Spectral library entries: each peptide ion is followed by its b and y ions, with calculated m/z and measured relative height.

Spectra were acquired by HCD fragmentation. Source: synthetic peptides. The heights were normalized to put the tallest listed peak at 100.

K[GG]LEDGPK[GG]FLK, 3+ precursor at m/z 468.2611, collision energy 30
1160.631,4 = y9|1047.547,13 = y8|918.504,24 = y7|803.477,28 = y6|754.373,7 = b6
746.456,34 = y5|657.320,29 = b5|649.403,44 = y4|600.299,42 = b4|580.819,6 = y9^2+
572.293,7 = b8^2+|524.277,5 = y8^2+|498.759,5 = b7^2+|485.272,23 = b3|459.756,9 = y7^2+
407.265,66 = y3|402.242,58 = y6^2+|373.732,89 = y5^2+|356.229,32 = b2|260.197,52 = y2
243.140,10 = b3^2+|147.113,100 = y1

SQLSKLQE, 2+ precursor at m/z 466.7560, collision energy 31
785.452,2 = b7|717.414,60 = y6|657.393,4 = b6|604.330,48 = y5|517.298,15 = y4
416.214,2 = b4|389.203,10 = y3|329.182,6 = b3|276.119,11 = y2|216.098,100 = b2
148.060,12 = y1

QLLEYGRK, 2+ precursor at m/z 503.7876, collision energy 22
878.509,7 = y7|860.462,4 = b7|765.425,100 = y6|652.341,55 = y5|647.340,4 = b5
523.299,40 = y4|484.277,6 = b4|439.758,12 = y7^2+|430.735,20 = b7^2+|383.216,12 = y6^2+
360.235,16 = y3|355.234,13 = b3|326.674,4 = y5^2+|242.150,44 = b2|147.113,17 = y1

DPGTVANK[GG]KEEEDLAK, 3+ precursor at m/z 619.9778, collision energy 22
897.442,3 = b8|871.950,5 = y15^2+|856.410,5 = b15^2+|833.389,10 = y7|823.423,100 = y14^2+
820.892,3 = b14^2+|794.912,37 = y13^2+|764.350,8 = b13^2+|744.389,92 = y12^2+|706.836,3 = b12^2+
704.346,3 = y6|694.854,71 = y11^2+|659.336,18 = y10^2+|655.305,2 = b7|602.314,10 = y9^2+
577.794,5 = b10^2+|541.262,5 = b6|513.272,6 = b9^2+|481.245,3 = y8^2+|470.225,8 = b5
371.156,24 = b4|331.234,5 = y3|270.108,10 = b3|213.087,16 = b2|147.113,5 = y1

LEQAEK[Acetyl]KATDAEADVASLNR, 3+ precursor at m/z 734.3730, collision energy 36
1460.734,6 = y14|1332.639,27 = y13|1261.602,14 = y12|1160.554,18 = y11|1045.527,23 = y10
974.490,23 = y9|940.510,7 = b8|915.963,2 = y17^2+|869.473,2 = b7|845.448,66 = y8
774.410,64 = y7|741.378,7 = b6|730.871,5 = y14^2+|659.383,67 = y6|578.796,3 = b10^2+
571.272,2 = b5|560.315,100 = y5|489.278,49 = y4|470.759,2 = b8^2+|442.230,7 = b4
402.246,10 = y3|371.193,27 = b3|289.162,9 = y2|243.134,30 = b2|175.119,19 = y1

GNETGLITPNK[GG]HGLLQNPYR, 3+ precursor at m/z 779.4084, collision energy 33
1651.866,4 = y13|1550.819,17 = y12|1453.766,5 = y11|1339.723,4 = y10|1097.585,36 = y9
1083.077,2 = y18^2+|1081.553,2 = b19^2+|1018.555,12 = y17^2+|968.032,24 = y16^2+|960.526,51 = y8
939.521,11 = y15^2+|903.505,9 = y7|882.979,22 = y14^2+|826.437,64 = y13^2+|790.421,18 = y6
775.913,100 = y12^2+|727.387,11 = y11^2+|685.352,2 = b7|677.337,12 = y5|670.365,10 = y10^2+
572.267,6 = b6|549.278,18 = y4|459.183,2 = b5|435.235,14 = y3|402.162,4 = b4
338.182,1 = y2|301.114,12 = b3|175.119,8 = y1|172.072,32 = b2

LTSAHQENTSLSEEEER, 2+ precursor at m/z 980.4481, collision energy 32
1745.757,7 = y15|1658.725,5 = y14|1587.688,18 = y13|1450.629,93 = y12|1322.571,100 = y11
1193.528,64 = y10|1182.575,7 = b11|1079.485,34 = y9|1069.491,5 = b10|982.459,7 = b9
978.437,43 = y8|923.906,18 = y16^2+|891.405,23 = y7|881.411,14 = b8|873.382,23 = y15^2+
829.866,20 = y14^2+|794.348,98 = y13^2+|778.321,50 = y6|767.368,20 = b7|691.289,18 = y5
638.326,36 = b6|562.247,27 = y4|510.267,59 = b5|433.204,23 = y3|304.162,39 = y2
215.139,9 = b2|175.119,30 = y1

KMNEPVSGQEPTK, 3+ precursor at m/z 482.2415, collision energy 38
845.436,4 = y8|746.368,73 = y7|699.349,7 = b6|659.336,21 = y6|602.314,5 = y5
600.281,28 = b5|503.228,79 = b4|474.256,10 = y4|374.186,9 = b3|345.213,100 = y3
300.644,1 = b5^2+|260.143,3 = b2|252.118,2 = b4^2+|248.160,18 = y2|147.113,17 = y1

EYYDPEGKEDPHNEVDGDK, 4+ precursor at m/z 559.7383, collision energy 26
833.371,5 = y15^2+|784.845,1 = y14^2+|776.342,5 = y7|720.323,3 = y13^2+|702.968,1 = y18^3+
648.613,22 = y17^3+|594.259,23 = y16^3+|555.917,51 = y15^3+|533.257,1 = y5|505.731,100 = y9^2+
480.551,1 = y13^3+|457.204,3 = y8^2+|319.161,3 = y3|293.113,2 = b2|147.113,2 = y1

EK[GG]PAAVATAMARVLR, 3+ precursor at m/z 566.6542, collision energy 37
1087.641,1 = y10|988.572,3 = y9|917.535,3 = y8|816.487,2 = y7|663.887,100 = y13^2+
615.361,15 = y12^2+|579.842,14 = y11^2+|544.324,7 = y10^2+|494.790,5 = y9^2+|387.271,1 = y3
372.188,4 = b2|288.203,2 = y2|175.119,13 = y1

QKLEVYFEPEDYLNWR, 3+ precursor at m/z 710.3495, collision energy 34
1221.553,7 = y9|1092.511,100 = y8|1037.530,5 = b8|995.458,42 = y7|908.488,3 = b7
866.416,64 = y6|761.419,16 = b6|751.389,50 = y5|598.356,7 = b5|588.325,26 = y4
546.759,40 = y8^2+|499.287,4 = b4|498.233,7 = y7^2+|475.241,27 = y3|381.213,4 = b6^2+
370.245,4 = b3|361.198,9 = y2|175.119,17 = y1

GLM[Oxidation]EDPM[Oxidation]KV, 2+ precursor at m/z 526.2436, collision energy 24
934.401,8 = b8|881.374,57 = y7|806.306,20 = b7|734.339,39 = y6|605.296,17 = y5
562.218,24 = b5|497.733,6 = y8^2+|490.269,44 = y4|467.704,22 = b8^2+|447.191,7 = b4
441.191,100 = y7^2+|393.217,2 = y3|318.148,17 = b3|246.181,14 = y2|171.113,21 = b2
118.086,3 = y1